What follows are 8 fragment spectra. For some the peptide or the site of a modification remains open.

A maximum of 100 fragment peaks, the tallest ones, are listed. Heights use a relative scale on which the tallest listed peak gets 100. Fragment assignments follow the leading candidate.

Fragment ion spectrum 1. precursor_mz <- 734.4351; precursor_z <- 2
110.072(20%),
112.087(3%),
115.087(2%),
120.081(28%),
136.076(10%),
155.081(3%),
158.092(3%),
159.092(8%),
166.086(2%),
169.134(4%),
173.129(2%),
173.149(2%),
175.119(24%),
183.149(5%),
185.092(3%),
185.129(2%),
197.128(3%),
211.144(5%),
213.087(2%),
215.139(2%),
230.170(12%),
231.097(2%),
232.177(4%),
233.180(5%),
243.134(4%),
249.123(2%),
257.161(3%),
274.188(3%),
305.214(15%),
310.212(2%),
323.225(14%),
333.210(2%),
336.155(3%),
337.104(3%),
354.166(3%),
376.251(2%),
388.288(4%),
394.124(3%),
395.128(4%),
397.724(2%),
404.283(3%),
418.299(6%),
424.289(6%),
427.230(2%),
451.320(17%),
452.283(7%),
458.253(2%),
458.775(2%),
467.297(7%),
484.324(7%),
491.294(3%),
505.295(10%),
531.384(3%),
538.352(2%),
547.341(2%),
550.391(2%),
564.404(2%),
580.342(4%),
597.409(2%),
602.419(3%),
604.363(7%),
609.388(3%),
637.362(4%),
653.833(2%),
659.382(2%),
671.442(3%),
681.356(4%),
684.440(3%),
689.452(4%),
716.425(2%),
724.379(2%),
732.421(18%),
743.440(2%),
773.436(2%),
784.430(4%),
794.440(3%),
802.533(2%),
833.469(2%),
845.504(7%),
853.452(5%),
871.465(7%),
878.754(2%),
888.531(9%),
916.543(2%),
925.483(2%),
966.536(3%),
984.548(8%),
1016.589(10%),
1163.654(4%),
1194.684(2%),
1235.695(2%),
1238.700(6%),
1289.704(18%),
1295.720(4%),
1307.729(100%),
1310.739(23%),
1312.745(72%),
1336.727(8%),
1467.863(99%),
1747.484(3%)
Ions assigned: 175.119 (y1+ +R), 274.188 (y2+ +V), 484.324 (y4+ +PL), 597.409 (y5+ +L), 684.440 (y6+ +S), 888.531 (y8+ +GF), 1016.589 (y9+ +Q), 452.283 (b1+ +(+304.21)-F), 580.342 (b2+ +Q), 637.362 (b3+ +G), 784.430 (b4+ +F), 871.465 (b5+ +S), 984.548 (b6+ +L), 1194.684 (b8+ +PL), 158.092 (y1-NH3+), 257.161 (y2-NH3+), 467.297 (y4-NH3+), 853.452 (b5-H2O+), 966.536 (b6-H2O+), 424.289 (a1+), 1467.863 (precursor+), 112.087 (immonium R-NH3), 120.081 (immonium F), 305.214 (whole tag)
Interpretation: (+304.21)-FQGFSLPLVR
Assignment confidence: 0.98
Not ruled out: nothing close
From protein: Dual specificity tyrosine-phosphorylation-regulated kinase 2 (DYRK2, A0A9F5IU26)

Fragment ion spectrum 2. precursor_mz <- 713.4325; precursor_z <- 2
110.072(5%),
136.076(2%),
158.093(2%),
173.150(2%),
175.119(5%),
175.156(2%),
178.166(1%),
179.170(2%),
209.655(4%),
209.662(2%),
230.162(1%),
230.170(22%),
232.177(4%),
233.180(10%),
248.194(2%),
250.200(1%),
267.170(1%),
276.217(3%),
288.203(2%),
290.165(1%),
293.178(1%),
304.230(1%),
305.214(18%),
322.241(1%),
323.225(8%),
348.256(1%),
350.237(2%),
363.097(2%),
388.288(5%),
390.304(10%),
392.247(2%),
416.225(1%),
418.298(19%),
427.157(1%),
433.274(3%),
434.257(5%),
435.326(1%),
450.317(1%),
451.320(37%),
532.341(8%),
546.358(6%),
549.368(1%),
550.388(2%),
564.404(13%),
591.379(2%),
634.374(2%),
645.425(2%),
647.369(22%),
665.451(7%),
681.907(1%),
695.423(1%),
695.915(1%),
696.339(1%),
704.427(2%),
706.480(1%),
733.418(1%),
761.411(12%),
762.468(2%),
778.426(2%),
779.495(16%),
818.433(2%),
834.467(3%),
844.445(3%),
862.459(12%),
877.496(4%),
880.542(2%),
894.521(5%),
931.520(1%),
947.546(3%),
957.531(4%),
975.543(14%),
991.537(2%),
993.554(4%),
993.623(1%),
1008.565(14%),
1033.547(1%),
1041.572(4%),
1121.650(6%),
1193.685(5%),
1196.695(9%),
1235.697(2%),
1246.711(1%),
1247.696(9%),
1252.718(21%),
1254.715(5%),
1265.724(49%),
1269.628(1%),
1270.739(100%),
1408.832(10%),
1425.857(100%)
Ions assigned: 451.320 (y1+ +K(+304.21)), 564.404 (y2+ +L), 665.451 (y3+ +T), 779.495 (y4+ +N), 894.521 (y5+ +D), 1008.565 (y6+ +N), 418.298 (b1+ +(+304.21)-L), 532.341 (b2+ +N), 647.369 (b3+ +D), 761.411 (b4+ +N), 862.459 (b5+ +T), 975.543 (b6+ +L), 762.468 (y4-NH3+), 877.496 (y5-NH3+), 991.537 (y6-NH3+), 844.445 (b5-H2O+), 957.531 (b6-H2O+), 390.304 (a1+), 733.418 (a4+), 834.467 (a5+), 947.546 (a6+), 704.427 (precursor-H2O++), 1425.857 (precursor+), 305.214 (whole tag)
Interpretation: (+304.21)-LNDNTLK(+304.21)
Assignment confidence: 0.95
Not ruled out: nothing close
From protein: U5 small nuclear ribonucleoprotein 200 kDa helicase (SNRNP200, A0A9F5IMA1)

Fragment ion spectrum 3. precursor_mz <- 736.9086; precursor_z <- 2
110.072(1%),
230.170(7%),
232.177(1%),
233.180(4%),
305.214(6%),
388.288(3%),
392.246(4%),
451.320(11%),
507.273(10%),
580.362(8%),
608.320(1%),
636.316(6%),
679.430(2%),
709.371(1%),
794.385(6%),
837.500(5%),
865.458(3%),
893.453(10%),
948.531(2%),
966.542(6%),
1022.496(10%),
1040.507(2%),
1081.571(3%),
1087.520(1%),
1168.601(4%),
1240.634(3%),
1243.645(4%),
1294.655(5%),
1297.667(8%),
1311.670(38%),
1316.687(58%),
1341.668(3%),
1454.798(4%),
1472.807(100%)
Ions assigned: 451.320 (y1+ +K(+304.21)), 580.362 (y2+ +E), 679.430 (y3+ +V), 837.500 (y5+ +TG), 966.542 (y6+ +E), 1081.571 (y7+ +D), 392.246 (b1+ +(+304.21)-S), 507.273 (b2+ +D), 636.316 (b3+ +E), 794.385 (b5+ +TG), 893.453 (b6+ +V), 1022.496 (b7+ +E), 948.531 (y6-H2O+), 608.320 (a3+), 865.458 (a6+), 1472.807 (precursor+), 305.214 (whole tag)
Interpretation: (+304.21)-SDETGVEK(+304.21)
Assignment confidence: 0.95
Not ruled out: nothing close
From protein: Alpha-endosulfine (ENSA, A0A9F5MWZ0)

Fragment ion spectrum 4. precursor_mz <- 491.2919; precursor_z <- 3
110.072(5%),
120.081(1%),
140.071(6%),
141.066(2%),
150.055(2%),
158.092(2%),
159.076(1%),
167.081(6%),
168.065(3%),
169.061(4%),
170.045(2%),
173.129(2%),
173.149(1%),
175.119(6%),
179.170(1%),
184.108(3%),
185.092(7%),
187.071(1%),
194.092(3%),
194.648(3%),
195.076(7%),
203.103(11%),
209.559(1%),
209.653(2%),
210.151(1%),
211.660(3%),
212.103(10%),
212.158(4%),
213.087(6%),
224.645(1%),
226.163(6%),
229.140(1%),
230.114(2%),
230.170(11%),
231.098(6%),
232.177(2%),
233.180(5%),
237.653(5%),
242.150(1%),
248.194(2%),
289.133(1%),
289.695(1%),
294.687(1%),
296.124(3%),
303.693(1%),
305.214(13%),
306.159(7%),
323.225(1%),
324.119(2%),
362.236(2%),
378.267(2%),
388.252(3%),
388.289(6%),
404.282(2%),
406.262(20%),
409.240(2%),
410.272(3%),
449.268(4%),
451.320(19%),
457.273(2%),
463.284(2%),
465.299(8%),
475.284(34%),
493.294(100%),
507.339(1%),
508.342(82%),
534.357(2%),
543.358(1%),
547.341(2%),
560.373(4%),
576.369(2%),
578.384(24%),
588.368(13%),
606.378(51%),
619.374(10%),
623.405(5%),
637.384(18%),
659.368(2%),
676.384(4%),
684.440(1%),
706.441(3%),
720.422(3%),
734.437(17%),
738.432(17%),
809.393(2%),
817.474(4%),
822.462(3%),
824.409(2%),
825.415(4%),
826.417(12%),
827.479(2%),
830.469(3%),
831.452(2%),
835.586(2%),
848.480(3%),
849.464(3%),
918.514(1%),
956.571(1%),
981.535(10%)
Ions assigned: 451.320 (y1+ +K(+304.21)), 226.163 (y1++), 508.342 (y2+ +G), 637.384 (y3+ +E), 738.432 (y4+ +T), 406.262 (b1+ +(+304.21)-T), 493.294 (b2+ +S), 606.378 (b3+ +I), 734.437 (b4+ +Q), 619.374 (y3-H2O+), 720.422 (y4-H2O+), 848.480 (y5-H2O+), 849.464 (y5-NH3+), 475.284 (b2-H2O+), 588.368 (b3-H2O+), 817.474 (b5-H2O+), 378.267 (a1+), 465.299 (a2+), 578.384 (a3+), 706.441 (a4+), 159.076 (int. EG-CO), 169.061 (int. EG-H2O), 187.071 (int. EG), 203.103 (int. TE-CO), 212.103 (int. QT-H2O), 213.087 (int. TE-H2O), 230.114 (int. QT), 231.098 (int. TE), 242.150 (int. IQ), 305.214 (whole tag)
Interpretation: (+304.21)-TSIQTEGK(+304.21)
Assignment confidence: 0.95
Not ruled out: nothing close
From protein: Catenin alpha-3-like (LOC103057501, A0A9F2KWL9)

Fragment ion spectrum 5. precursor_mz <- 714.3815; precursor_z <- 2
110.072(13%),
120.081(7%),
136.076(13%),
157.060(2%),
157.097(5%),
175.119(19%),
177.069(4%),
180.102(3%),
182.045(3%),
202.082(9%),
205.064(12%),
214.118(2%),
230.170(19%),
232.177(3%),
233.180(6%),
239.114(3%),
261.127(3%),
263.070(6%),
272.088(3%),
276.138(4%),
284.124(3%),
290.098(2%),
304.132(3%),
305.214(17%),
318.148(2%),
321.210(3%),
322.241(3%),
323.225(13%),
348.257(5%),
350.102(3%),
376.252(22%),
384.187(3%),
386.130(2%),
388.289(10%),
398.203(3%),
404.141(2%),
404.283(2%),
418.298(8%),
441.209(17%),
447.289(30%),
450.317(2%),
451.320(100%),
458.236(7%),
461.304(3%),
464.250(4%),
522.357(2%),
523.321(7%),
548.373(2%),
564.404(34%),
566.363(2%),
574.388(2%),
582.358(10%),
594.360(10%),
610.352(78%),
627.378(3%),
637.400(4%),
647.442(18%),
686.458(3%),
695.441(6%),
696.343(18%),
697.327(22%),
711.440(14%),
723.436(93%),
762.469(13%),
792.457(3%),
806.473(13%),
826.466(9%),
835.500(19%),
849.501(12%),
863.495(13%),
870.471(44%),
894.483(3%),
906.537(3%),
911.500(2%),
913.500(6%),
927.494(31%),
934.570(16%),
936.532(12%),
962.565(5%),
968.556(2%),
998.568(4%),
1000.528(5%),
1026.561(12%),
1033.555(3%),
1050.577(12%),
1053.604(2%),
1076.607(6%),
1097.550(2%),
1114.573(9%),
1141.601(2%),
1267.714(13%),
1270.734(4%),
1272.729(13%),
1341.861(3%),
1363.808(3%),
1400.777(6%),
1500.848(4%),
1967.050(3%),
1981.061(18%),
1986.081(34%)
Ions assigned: none
Interpretation: unassigned

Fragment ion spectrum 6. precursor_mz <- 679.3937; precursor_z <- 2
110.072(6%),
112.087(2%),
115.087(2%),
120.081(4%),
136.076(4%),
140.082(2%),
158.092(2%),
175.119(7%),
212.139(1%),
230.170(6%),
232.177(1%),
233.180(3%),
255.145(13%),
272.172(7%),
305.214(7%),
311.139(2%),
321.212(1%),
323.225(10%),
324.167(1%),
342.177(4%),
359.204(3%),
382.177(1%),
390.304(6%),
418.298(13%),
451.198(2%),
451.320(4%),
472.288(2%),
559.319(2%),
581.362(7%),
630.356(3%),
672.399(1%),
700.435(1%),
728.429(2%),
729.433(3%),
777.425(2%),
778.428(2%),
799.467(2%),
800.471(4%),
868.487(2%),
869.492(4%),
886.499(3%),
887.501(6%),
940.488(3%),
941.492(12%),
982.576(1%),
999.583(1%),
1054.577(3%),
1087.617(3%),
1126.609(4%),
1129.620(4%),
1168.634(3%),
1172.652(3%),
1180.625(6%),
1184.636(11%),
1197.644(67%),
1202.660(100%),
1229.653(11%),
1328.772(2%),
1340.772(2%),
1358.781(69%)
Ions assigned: 175.119 (y1+ +R), 272.172 (y2+ +P), 359.204 (y3+ +S), 472.288 (y4+ +I), 559.319 (y5+ +S), 630.356 (y6+ +A), 777.425 (y7+ +F), 940.488 (y8+ +Y), 418.298 (b1+ +(+304.21)-I), 581.362 (b2+ +Y), 728.429 (b3+ +F), 799.467 (b4+ +A), 886.499 (b5+ +S), 999.583 (b6+ +I), 158.092 (y1-NH3+), 255.145 (y2-NH3+), 342.177 (y3-NH3+), 868.487 (b5-H2O+), 390.304 (a1+), 700.435 (a3+), 112.087 (immonium R-NH3), 120.081 (immonium F), 136.076 (immonium Y), 305.214 (whole tag)
Interpretation: (+304.21)-IYFASISPR
Assignment confidence: 0.99
Not ruled out: nothing close
From protein: Protein phosphatase 1 regulatory subunit (PPP1R12B, A0A9F5N2M2)

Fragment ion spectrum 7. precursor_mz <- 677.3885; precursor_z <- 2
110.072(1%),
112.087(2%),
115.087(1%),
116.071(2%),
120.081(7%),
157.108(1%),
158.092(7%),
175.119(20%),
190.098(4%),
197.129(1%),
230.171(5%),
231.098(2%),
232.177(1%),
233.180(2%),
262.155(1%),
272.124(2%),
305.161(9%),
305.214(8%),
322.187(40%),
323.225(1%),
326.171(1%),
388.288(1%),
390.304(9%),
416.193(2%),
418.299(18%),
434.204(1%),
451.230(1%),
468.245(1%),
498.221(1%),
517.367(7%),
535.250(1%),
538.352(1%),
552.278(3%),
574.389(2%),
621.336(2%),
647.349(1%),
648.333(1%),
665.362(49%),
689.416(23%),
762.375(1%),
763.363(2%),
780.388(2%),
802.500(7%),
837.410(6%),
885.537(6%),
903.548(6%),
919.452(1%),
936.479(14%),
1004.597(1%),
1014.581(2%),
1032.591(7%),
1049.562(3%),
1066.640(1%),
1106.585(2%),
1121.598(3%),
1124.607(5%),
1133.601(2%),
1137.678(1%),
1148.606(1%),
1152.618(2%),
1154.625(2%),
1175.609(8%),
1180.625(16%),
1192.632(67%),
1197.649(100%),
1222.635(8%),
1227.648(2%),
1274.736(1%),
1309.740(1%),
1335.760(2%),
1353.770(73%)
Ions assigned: 175.119 (y1+ +R), 322.187 (y2+ +F), 451.230 (y3+ +E), 552.278 (y4+ +T), 665.362 (y5+ +L), 780.388 (y6+ +D), 837.410 (y7+ +G), 936.479 (y8+ +V), 418.299 (b1+ +(+304.21)-I), 517.367 (b2+ +V), 574.389 (b3+ +G), 689.416 (b4+ +D), 802.500 (b5+ +L), 903.548 (b6+ +T), 1032.591 (b7+ +E), 157.108 (y1-H2O+), 158.092 (y1-NH3+), 305.161 (y2-NH3+), 434.204 (y3-NH3+), 535.250 (y4-NH3+), 647.349 (y5-H2O+), 648.333 (y5-NH3+), 762.375 (y6-H2O+), 763.363 (y6-NH3+), 919.452 (y8-NH3+), 885.537 (b6-H2O+), 1014.581 (b7-H2O+), 390.304 (a1+), 1004.597 (a7+), 1353.770 (precursor+), 231.098 (int. TE), 272.124 (int. VGD), 112.087 (immonium R-NH3), 120.081 (immonium F), 305.214 (whole tag)
Interpretation: (+304.21)-IVGDLTEFR
Assignment confidence: 0.99
Not ruled out: nothing close
From protein: Thioredoxin (LOC103050052, A0A9F2NHI8)

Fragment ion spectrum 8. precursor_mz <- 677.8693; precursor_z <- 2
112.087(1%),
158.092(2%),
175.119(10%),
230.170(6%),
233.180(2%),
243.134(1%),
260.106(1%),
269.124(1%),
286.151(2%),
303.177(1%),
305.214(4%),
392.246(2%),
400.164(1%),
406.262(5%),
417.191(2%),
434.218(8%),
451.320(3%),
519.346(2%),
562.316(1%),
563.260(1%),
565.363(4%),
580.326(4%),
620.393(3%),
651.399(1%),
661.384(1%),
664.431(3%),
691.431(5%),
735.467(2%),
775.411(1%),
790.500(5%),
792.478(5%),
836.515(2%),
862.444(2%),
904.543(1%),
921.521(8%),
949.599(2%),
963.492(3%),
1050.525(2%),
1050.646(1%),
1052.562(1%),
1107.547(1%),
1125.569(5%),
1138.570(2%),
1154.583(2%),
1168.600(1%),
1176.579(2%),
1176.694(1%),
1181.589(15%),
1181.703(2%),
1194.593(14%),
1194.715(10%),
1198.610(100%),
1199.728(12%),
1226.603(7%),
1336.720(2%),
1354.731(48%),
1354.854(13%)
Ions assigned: 175.119 (y1+ +R), 303.177 (y2+ +Q), 434.218 (y3+ +M), 563.260 (y4+ +E), 775.411 (y6+ +VL), 862.444 (y7+ +S), 963.492 (y8+ +T), 392.246 (b1+ +(+304.21)-S), 580.326 (b3+ +TS), 792.478 (b5+ +VL), 921.521 (b6+ +E), 1052.562 (b7+ +M), 158.092 (y1-NH3+), 286.151 (y2-NH3+), 417.191 (y3-NH3+), 562.316 (b3-H2O+), 661.384 (b4-H2O+), 1354.731 (precursor+), 112.087 (immonium R-NH3), 305.214 (whole tag)
Interpretation: (+304.21)-STSVLEMQR
Assignment confidence: 0.98
Not ruled out: nothing close
From protein: PDZ and LIM domain protein 5-like (LOC103062788, A0A9F2WB60)

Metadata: Sample source (organism): Python bivittatus. Protease: trypsin. Measured on Q Exactive HF-X. Charge deconvolution was applied to those fragments whose charge was readable.